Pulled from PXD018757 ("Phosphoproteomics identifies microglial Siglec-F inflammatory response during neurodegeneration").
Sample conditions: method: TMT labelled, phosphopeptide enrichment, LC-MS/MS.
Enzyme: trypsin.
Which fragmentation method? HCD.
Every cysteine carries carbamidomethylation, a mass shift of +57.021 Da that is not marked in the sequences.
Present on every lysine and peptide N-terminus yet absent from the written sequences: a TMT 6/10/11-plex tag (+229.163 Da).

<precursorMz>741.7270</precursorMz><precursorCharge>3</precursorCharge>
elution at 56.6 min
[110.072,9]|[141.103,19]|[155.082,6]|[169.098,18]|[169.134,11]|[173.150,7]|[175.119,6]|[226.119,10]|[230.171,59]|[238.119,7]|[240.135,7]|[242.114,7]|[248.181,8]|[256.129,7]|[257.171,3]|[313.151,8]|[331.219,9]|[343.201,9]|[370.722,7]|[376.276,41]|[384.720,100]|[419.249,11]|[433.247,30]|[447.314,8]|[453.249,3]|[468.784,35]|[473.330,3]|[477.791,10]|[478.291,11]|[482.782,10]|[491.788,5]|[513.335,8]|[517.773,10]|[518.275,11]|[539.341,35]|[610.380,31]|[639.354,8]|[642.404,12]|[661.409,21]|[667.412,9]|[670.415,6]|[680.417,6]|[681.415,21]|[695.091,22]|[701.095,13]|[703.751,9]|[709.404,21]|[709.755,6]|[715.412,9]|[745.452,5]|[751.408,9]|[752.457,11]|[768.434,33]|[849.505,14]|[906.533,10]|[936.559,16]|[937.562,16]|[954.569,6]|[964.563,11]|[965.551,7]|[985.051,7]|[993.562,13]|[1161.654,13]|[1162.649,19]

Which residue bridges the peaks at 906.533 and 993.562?
Gap of 87.029 observed, consistent with residue mass 87.032 for serine (S).

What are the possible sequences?
NRQGT[Phospho]PVPASGPAAAYK (confidence 99%)

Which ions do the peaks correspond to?
384.720 b5-H3PO4++
230.171 tag ion
376.276 y1+
539.341 y2+
768.434 b5-H3PO4+
610.380 y3+
433.247 b6-H3PO4++
681.415 y4+
141.103 int. PA-CO
169.098 int. PA
849.505 y6+
1161.654 y10+
993.562 y8+
964.563 b7-H3PO4+
752.457 y5+
906.533 y7+
226.119 int. GPA
482.782 b7-H3PO4++
343.201 b4++
313.151 int. PASG
238.119 int. PAS-H2O
240.135 int. PAA
242.114 int. SGP
256.129 int. PAS
155.082 int. GP